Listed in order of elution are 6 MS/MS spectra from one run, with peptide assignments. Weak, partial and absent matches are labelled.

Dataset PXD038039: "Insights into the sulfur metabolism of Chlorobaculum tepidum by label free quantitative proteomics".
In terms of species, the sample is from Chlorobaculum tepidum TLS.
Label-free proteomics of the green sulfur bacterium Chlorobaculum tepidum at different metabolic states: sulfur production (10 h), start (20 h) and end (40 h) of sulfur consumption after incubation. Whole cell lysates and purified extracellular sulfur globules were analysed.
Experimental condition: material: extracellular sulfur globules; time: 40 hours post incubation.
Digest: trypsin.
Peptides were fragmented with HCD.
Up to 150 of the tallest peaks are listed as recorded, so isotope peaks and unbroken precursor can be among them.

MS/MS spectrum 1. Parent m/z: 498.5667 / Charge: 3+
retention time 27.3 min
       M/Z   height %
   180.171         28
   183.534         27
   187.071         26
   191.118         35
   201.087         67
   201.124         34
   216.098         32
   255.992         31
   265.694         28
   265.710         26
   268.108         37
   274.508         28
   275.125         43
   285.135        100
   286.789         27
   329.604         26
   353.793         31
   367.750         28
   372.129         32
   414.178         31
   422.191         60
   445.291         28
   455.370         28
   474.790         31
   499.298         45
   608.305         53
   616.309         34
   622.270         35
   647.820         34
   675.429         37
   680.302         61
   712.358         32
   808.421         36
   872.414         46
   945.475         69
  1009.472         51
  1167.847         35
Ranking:
1. AEFHHSIM(+15.99)SQYK | 0.55
2. none of these | 0.45
Peaks accounted for: y7 = 872.414, y8 = 1009.472, b2 = 201.087, b5 = 622.270, y5-CH4SO = 608.305, y7-CH4SO = 808.421, y8-CH4SO = 945.475

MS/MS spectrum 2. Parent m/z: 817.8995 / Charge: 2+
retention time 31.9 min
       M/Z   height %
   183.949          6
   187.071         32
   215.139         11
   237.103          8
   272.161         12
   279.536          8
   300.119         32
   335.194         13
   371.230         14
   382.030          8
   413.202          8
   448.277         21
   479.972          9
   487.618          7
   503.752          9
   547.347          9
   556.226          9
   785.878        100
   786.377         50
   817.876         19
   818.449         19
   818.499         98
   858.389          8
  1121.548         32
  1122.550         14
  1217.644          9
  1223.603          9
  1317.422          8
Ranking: no reliable match

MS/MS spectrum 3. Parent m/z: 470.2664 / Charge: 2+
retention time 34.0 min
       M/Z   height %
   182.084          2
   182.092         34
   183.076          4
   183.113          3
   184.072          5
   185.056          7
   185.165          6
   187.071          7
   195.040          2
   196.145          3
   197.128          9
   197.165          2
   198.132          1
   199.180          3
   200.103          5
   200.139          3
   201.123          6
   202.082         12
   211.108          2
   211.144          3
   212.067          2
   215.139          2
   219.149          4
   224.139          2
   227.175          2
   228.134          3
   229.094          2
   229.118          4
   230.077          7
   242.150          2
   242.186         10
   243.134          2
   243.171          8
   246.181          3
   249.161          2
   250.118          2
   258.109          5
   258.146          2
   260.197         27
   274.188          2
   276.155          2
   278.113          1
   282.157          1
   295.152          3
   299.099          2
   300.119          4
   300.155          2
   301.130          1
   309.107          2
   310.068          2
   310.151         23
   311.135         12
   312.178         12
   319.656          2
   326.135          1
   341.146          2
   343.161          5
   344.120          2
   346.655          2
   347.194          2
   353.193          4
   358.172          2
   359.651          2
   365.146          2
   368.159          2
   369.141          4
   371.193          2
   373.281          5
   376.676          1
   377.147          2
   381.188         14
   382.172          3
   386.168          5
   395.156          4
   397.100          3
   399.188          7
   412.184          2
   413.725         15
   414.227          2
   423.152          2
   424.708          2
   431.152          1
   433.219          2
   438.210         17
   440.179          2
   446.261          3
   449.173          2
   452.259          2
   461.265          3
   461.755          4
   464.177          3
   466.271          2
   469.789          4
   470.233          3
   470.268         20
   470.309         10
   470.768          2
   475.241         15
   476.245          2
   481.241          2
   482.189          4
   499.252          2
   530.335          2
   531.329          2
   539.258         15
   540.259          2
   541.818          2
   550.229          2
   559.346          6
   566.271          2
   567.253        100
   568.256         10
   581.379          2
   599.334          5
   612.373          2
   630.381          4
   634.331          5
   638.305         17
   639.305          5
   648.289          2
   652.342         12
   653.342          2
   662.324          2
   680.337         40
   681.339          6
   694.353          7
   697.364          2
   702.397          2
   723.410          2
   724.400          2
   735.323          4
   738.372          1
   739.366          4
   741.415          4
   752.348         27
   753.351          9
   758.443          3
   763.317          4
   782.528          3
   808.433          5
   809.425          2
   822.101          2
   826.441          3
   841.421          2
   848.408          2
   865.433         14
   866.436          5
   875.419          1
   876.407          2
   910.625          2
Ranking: not identified
Several fragments fit a peptide of similar m/z: SNNDLLNYYHR/3 at m/z 470.23, with b2 = 202.082, y2 = 312.178, b4 = 431.152, y3 = 475.241, y4 = 638.305, y5 = 752.348, y6 = 865.433

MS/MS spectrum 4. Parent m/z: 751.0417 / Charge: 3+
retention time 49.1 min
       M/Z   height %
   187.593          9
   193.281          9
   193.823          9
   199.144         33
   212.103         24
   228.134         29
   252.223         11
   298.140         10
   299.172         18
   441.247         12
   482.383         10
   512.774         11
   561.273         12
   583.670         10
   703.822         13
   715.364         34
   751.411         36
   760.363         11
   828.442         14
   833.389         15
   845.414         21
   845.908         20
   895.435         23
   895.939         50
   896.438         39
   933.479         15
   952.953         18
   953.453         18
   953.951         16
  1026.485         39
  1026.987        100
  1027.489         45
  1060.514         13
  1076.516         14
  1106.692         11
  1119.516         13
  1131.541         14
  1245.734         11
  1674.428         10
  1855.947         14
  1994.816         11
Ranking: no peptide assigned

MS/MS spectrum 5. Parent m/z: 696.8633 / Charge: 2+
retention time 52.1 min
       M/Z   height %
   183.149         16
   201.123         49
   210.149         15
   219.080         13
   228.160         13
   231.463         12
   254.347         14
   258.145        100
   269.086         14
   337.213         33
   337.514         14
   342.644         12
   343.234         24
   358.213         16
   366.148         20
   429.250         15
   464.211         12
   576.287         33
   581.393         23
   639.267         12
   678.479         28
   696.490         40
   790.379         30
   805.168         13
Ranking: not identified

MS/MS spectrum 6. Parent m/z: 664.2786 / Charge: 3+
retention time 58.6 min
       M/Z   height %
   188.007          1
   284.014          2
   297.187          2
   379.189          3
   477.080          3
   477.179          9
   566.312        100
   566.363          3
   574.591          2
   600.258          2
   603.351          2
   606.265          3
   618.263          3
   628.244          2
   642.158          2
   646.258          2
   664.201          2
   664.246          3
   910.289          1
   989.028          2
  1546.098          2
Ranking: unidentified